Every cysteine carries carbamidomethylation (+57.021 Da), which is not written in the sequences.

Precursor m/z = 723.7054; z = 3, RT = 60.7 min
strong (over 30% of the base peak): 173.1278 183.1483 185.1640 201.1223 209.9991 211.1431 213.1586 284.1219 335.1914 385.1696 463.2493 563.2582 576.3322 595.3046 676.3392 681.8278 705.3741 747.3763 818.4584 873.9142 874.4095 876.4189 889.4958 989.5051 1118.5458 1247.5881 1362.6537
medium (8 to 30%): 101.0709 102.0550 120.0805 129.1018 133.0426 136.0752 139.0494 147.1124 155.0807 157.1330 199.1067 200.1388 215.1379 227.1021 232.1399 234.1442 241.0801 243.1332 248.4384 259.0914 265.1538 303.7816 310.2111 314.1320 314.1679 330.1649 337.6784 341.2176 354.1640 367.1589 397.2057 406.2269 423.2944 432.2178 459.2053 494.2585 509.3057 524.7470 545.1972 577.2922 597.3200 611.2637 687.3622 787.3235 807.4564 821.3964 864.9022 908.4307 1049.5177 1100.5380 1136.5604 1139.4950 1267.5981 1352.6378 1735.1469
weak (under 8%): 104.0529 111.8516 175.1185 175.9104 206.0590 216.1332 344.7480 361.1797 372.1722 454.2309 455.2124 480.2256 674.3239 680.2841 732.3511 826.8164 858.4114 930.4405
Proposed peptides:
1. LVPLPGETPESCALELGATSK, 99%
Elemental formula: C94H157N23O33S | Mass error: -4.2 ppm | Cleavages seen: 16 of 20
Ion assignments: 705.37 (y7+), 463.25 (y5+), 576.33 (y6+), 185.16 (a2+), 1247.59 (y12-H2O+), 818.46 (y8+), 889.50 (y9+), 385.17 (internal-PGET), 1118.55 (y11-H2O+), 874.41 (y17++ isotope), 183.15 (internal-PL-CO), 595.30 (internal-PLPGET), 335.19 (y3+), 211.14 (internal-PL), 213.16 (b2+), 873.91 (y17++), 1362.65 (y13+), 681.83 (y13++), 284.12 (internal-PGE), 243.13 (internal-LE), 310.21 (b3+), 133.04 (immonium C(cam)), 1136.56 (y11+), 234.14 (y2+), 494.26 (internal-PLPGE), 147.11 (y1+), 227.10 (internal-PE), 687.36 (y7-H2O+), 129.10 (y1-H2O+), 406.23 (y4+), 1049.52 (y10+), 611.26 (internal-PGETPE), 215.14 (internal-LE-CO), 199.11 (internal-TP), 423.29 (b4+), 864.90 (y17-H2O++), 807.46 (b8+), 102.06 (immonium E), 155.08 (internal-PG), 314.17 (internal-ALE), 397.21 (internal-LPGE), 314.13 (internal-PES), 545.20 (internal-PESCA), 216.13 (y2-H2O+), 732.35 (y14++)
Probable second peptide in the scan: TVEEIEALMAEGR, charge 2, m/z 724.36; its peaks: 175.12 (y1+), 201.12 (b2+), 232.14 (y2+), 330.16 (b3+), 361.18 (y3+), 432.22 (y4+), 459.21 (b4+), 563.26 (y5+), 676.34 (y6+), 747.38 (y7+), 876.42 (y8+), 989.51 (y9+)

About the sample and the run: This sample is of Actinia fragacea origin. Sample conditions: extract: SDT buffer protein extract, trypsin digest. Protease: trypsin. Acquired on Q Exactive HF with HCD.